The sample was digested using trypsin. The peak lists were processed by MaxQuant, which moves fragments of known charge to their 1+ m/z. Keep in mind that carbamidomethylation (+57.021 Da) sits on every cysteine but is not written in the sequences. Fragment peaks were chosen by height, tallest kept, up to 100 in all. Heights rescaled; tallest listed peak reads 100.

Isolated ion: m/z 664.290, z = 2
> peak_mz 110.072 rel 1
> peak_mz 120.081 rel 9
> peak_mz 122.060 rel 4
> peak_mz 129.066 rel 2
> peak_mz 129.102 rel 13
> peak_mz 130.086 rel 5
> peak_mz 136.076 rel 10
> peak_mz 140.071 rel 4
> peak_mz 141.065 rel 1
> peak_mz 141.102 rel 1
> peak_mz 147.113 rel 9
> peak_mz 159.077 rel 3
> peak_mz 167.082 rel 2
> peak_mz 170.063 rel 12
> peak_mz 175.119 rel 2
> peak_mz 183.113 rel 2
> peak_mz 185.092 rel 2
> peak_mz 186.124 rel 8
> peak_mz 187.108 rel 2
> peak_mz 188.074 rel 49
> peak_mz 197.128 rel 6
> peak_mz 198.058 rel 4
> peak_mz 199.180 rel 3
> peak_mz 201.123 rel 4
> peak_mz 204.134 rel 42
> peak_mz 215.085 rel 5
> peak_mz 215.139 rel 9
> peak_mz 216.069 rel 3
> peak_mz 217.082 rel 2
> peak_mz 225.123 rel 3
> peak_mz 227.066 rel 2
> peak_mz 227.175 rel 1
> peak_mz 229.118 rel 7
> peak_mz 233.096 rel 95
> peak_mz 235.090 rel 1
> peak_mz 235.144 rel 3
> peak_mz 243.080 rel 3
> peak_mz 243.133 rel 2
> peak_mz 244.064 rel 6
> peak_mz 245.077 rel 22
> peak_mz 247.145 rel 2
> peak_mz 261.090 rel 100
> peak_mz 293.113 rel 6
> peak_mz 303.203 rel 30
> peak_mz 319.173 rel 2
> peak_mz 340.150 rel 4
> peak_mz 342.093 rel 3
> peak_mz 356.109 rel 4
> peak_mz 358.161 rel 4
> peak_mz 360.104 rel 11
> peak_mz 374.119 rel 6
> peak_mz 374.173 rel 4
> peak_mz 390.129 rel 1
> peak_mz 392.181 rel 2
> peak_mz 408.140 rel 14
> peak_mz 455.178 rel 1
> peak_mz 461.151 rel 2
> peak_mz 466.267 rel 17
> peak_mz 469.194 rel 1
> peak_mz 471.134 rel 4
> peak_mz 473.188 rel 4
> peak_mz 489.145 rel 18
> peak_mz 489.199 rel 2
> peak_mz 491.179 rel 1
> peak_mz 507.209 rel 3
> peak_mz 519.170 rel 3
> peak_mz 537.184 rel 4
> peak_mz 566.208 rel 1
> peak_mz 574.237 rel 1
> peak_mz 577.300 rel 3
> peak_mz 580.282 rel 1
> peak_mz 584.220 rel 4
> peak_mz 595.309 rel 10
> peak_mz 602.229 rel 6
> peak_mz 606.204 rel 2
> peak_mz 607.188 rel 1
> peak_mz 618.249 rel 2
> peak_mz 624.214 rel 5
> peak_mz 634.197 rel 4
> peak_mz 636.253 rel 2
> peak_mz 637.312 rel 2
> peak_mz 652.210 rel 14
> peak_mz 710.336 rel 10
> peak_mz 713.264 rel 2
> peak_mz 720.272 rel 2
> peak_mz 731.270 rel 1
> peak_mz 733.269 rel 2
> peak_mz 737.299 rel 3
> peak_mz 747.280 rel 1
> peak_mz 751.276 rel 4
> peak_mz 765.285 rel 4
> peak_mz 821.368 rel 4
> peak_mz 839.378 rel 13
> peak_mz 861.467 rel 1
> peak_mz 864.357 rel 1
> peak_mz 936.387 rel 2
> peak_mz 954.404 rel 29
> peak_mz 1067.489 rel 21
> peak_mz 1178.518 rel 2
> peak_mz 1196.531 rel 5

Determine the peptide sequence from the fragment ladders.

The neutral mass calculated from the precursor m/z 664.290 and charge 2+ is 1326.565 Da.

The y ladder begins at 19.018 (water plus a proton) and is read from the C-terminus:
y1 147.113: +128.095 = K
y2 204.134: +57.021 = G
y3 303.203: +99.069 = V
y4 466.267: +163.064 = Y
y5 595.309: +129.042 = E
y6 710.336: +115.027 = D
y7 839.378: +129.042 = E
y8 954.404: +115.026 = D
y9 1067.489: +113.085 = L/I
y10 1196.531: +129.042 = E
The gap from the last y ion to the whole peptide (MH+) is 131.04, which corresponds to M

b ladder, read from the N-terminal end, beginning with a proton (1.007):
b2 261.090: +260.083 = a mass that would fit E + M
b3 374.173: +113.083 = L/I
b4 489.199: +115.026 = D
b5 618.249: +129.050 = E
b6 733.269: +115.020 = D

The match is the peptide MEIDEDEYVGK. Its calculated mass is 1326.565 Da. Note that the steps do not separate L from I.

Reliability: 0.99
Fragment ions: b2 = 261.090 | a2 = 233.096 | y2 = 204.134 | y3 = 303.203 | y8 = 954.404 | internal DE = 245.077 | y9 = 1067.489 | internal DEDE = 489.145 | y4 = 466.267 | internal DEY = 408.140 | y7 = 839.378 | y1-H2O = 129.102 | internal DED = 360.104 | y5 = 595.309 | y6 = 710.336 | Y immonium = 136.076 | internal EI-CO = 215.139 | y1 = 147.113 | y2-H2O = 186.124 | internal ID = 229.118 | internal EDE = 374.119 | internal EY = 293.113 | y10 = 1196.531 | y1-NH3 = 130.086 | internal IDED = 473.188 | b3 = 374.173 | internal ID-CO = 201.123 | internal EDEY = 537.184 | internal EID = 358.161 | internal EID-H2O = 340.150 | y7-H2O = 821.368 | internal EDE-H2O = 356.109 | b2-H2O = 243.080 | internal EI-H2O = 225.123 | y5-H2O = 577.300 | internal DEYV = 507.209 | internal DED-H2O = 342.093 | y8-H2O = 936.387 | internal DE-CO = 217.082 | y2-NH3 = 187.108 | internal EYV = 392.181 | y10-H2O = 1178.518 | b6 = 733.269 | internal DE-H2O = 227.066 | internal EI = 243.133 | b4 = 489.199 | b5 = 618.249 | internal DEY-H2O = 390.129 | y8-NH3^2 = 469.194